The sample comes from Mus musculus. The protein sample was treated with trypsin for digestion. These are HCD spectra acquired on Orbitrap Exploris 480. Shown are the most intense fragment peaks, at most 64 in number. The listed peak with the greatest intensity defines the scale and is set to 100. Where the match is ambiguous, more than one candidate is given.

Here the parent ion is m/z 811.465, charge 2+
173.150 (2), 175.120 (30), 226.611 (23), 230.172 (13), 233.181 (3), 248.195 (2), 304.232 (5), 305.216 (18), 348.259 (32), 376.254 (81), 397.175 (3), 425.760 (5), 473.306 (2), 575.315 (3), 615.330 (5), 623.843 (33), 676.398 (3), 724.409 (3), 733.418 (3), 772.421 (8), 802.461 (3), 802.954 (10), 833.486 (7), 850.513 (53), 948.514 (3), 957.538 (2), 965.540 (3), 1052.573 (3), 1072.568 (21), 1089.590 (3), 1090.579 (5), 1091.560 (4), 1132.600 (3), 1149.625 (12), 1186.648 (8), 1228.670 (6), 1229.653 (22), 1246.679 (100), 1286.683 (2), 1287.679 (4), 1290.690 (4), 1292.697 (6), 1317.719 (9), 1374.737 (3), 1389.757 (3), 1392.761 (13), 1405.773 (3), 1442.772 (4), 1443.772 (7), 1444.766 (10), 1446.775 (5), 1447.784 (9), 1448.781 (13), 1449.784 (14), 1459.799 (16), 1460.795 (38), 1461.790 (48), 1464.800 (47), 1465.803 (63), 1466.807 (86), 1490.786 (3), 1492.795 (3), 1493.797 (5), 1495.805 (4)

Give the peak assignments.
175.12 is y1; 305.22 is whole tag; 348.26 is a1; 376.25 is b1; 397.18 is internal-PPSD; 425.76 is y4²⁺; 473.31 is b2; 575.32 is y7²⁺; 615.33 is y8-NH3²⁺; 623.84 is y8²⁺; 676.40 is internal-DK(tmtpro)Q; 724.41 is b8²⁺; 772.42 is b5; 802.46 is prec-H2O²⁺; 802.95 is prec-NH3²⁺; 833.49 is y4-NH3; 850.51 is y4; 948.51 is y5-NH3; 957.54 is internal-PPSDK(tmtpro)Q; 965.54 is y5; 1052.57 is y6; 1132.60 is y7-NH3; 1149.63 is y7; 1228.67 is y8-H2O; 1229.65 is y8-NH3; 1246.68 is y8

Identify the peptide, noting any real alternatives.
(tmtpro)-APPSDK(tmtpro)QDR
Probability: 99%

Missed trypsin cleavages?
Missed cleavages: 1; C-terminal to K6.

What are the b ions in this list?
b1, b2, b5 and b8.